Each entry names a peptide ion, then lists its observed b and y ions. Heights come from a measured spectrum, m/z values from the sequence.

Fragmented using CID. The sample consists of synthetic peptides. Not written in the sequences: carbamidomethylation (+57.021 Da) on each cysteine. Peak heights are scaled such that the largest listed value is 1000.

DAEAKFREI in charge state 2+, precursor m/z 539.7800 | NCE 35
1) 187.071/130 = b2
2) 258.127/10 = b5^2
3) 261.145/40 = y2
4) 316.114/220 = b3
5) 346.708/50 = y5^2
6) 382.227/400 = y6^2
7) 387.151/130 = b4
8) 409.711/130 = b7^2
9) 417.246/200 = y3
10) 446.748/140 = y7^2
11) 474.233/680 = b8^2
12) 482.267/1000 = y8^2
13) 515.246/30 = b5
14) 564.314/710 = y4
15) 662.314/70 = b6
16) 692.409/480 = y5
17) 763.446/460 = y6
18) 818.416/40 = b7
19) 892.489/60 = y7
20) 947.458/20 = b8

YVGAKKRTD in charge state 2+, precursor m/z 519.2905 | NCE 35
1) 235.092/390 = y2
2) 263.139/130 = b2
3) 320.160/120 = b3
4) 324.197/40 = b6^2
5) 359.714/40 = y6^2
6) 388.225/1000 = y7^2
7) 391.198/150 = b4
8) 402.248/70 = b7^2
9) 437.759/270 = y8^2
10) 452.772/110 = b8^2
11) 647.388/200 = b6
12) 718.421/60 = y6
13) 775.442/650 = y7
14) 803.489/10 = b7

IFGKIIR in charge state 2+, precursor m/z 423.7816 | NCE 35
1) 175.119/50 = y1
2) 261.160/150 = b2
3) 265.195/10 = y4^2
4) 288.203/50 = y2
5) 293.705/130 = y5^2
6) 318.181/30 = b3
7) 367.240/800 = y6^2
8) 401.287/220 = y3
9) 446.276/20 = b4
10) 529.382/60 = y4
11) 559.360/30 = b5
12) 586.404/1000 = y5
13) 672.444/30 = b6
14) 733.472/130 = y6

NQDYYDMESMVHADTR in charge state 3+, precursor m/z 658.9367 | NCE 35
1) 243.109/70 = b2
2) 276.167/140 = y2
3) 358.136/40 = b3
4) 458.719/30 = y8^2
5) 462.231/20 = y4
6) 521.199/40 = b4
7) 523.240/40 = y9^2
8) 588.760/60 = y10^2
9) 599.290/40 = y5
10) 646.274/100 = y11^2
11) 684.262/20 = b5
12) 727.806/240 = y12^2
13) 757.290/10 = b12^2
14) 799.289/20 = b6
15) 809.337/250 = y13^2
16) 829.398/10 = y7
17) 850.322/220 = b14^2
18) 866.851/1000 = y14^2
19) 916.431/10 = y8
20) 930.330/10 = b7

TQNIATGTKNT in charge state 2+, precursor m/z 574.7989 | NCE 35
1) 230.114/412 = b2
2) 234.108/118 = y2
3) 344.156/206 = b3
4) 362.203/177 = y3
5) 457.241/500 = b4
6) 458.248/118 = b9^2
7) 463.251/88 = y4
8) 515.270/1000 = b10^2
9) 520.273/353 = y5
10) 524.275/118 = y10^2
11) 528.278/382 = b5
12) 621.320/706 = y6
13) 629.325/147 = b6
14) 686.347/59 = b7
15) 692.357/853 = y7
16) 787.394/147 = b8
17) 805.441/177 = y8
18) 915.489/382 = b9
19) 919.484/588 = y9
20) 1029.532/59 = b10

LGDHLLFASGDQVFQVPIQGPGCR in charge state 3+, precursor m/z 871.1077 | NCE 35
1) 442.724/140 = y8^2
2) 489.224/50 = y4
3) 492.258/20 = y9^2
4) 536.283/10 = b5
5) 546.245/170 = y5
6) 627.809/30 = b12^2
7) 629.822/30 = y11^2
8) 649.367/30 = b6
9) 674.304/100 = y6
10) 677.344/70 = b13^2
11) 679.356/10 = y12^2
12) 750.878/70 = b14^2
13) 787.388/20 = y7
14) 796.435/30 = b7
15) 800.899/30 = y14^2
16) 814.907/320 = b15^2
17) 829.409/30 = y15^2
18) 884.441/1000 = y8
19) 912.968/30 = b17^2
20) 954.504/10 = b9
21) 969.510/100 = b18^2
22) 981.978/10 = y18^2
23) 983.509/130 = y9
24) 1033.539/200 = b19^2
25) 1062.050/90 = b20^2
26) 1111.568/60 = y10
27) 1126.553/20 = b11
28) 1219.102/20 = b23^2
29) 1254.611/20 = b12
30) 1258.636/50 = y11
31) 1353.680/50 = b13
32) 1500.748/20 = b14
33) 1628.807/20 = b15
34) 1727.875/50 = b16

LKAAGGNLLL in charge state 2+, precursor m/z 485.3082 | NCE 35
1) 242.186/206 = b2
2) 245.186/238 = y2
3) 306.677/16 = b7^2
4) 313.223/63 = b3
5) 358.270/32 = y3
6) 363.219/317 = b8^2
7) 384.261/254 = b4
8) 419.761/889 = b9^2
9) 428.766/190 = y9^2
10) 441.282/111 = b5
11) 472.313/63 = y4
12) 498.303/79 = b6
13) 529.334/32 = y5
14) 586.356/159 = y6
15) 612.346/190 = b7
16) 657.393/79 = y7
17) 725.430/968 = b8
18) 728.430/349 = y8
19) 838.515/1000 = b9
20) 856.525/48 = y9

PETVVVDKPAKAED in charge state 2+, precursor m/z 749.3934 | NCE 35
1) 227.103/177 = b2
2) 328.150/177 = b3
3) 427.219/177 = b4
4) 526.287/235 = b5
5) 582.835/235 = b11^2
6) 618.353/294 = b12^2
7) 625.356/235 = b6
8) 630.309/412 = y6
9) 636.346/412 = y12^2
10) 682.875/412 = b13^2
11) 700.867/235 = y13^2
12) 740.383/1000 = b7
13) 758.404/353 = y7
14) 868.477/118 = b8
15) 873.431/412 = y8
16) 972.500/588 = y9
17) 1071.568/294 = y10
18) 1164.662/118 = b11
19) 1170.636/177 = y11
20) 1235.699/118 = b12
21) 1271.684/59 = y12